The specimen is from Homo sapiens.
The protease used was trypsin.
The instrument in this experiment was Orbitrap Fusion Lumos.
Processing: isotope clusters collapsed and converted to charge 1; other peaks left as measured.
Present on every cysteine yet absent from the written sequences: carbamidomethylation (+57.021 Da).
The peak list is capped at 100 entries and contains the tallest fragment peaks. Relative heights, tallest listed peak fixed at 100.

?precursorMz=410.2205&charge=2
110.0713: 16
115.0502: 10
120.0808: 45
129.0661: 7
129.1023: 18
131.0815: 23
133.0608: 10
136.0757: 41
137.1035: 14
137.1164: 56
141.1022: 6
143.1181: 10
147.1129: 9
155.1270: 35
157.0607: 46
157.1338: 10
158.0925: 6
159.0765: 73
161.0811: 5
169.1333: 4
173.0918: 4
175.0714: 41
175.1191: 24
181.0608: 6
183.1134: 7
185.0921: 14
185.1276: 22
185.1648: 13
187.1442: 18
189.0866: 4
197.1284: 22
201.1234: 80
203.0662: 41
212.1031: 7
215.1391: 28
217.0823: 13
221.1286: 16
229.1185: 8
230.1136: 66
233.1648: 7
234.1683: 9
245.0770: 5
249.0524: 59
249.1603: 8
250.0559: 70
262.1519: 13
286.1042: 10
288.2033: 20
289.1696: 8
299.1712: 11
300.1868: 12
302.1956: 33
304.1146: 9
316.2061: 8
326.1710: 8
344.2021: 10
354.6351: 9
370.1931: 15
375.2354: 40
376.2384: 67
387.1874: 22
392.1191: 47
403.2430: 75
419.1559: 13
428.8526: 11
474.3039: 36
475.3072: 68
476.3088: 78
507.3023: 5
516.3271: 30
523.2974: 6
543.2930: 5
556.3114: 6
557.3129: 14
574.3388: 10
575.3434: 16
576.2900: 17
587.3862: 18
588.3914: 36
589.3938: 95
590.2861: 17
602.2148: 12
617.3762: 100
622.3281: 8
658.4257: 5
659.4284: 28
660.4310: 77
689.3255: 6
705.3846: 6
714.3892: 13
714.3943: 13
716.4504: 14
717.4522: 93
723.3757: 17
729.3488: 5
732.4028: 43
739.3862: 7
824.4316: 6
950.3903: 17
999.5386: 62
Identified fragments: 617.38: y5; 403.24: y3; 137.12: y1-18; 120.08: Imm-F; 732.40: y6; 203.07: b2; 175.07: a2; 155.13: y1; 302.20: y2; 516.33: y4; 714.39: y6-18; 300.19: y5-18^2; 286.10: b3-18; 304.11: b3
Rank 1: SDTITFK(+8.01) - 99%
Chemical formula: C30[13C]6H58N6[15N]2O13
Error: -0.1 ppm
Backbone bonds with an ion: 6 of 6
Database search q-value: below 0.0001
Protein: Carnitine O-palmitoyltransferase 2, mitochondrial (CPT2, P23786)
Location: 183-189
Taxon: Homo sapiens
Measured neutral mass: 818.426 Da
Order not shown by the fragments: none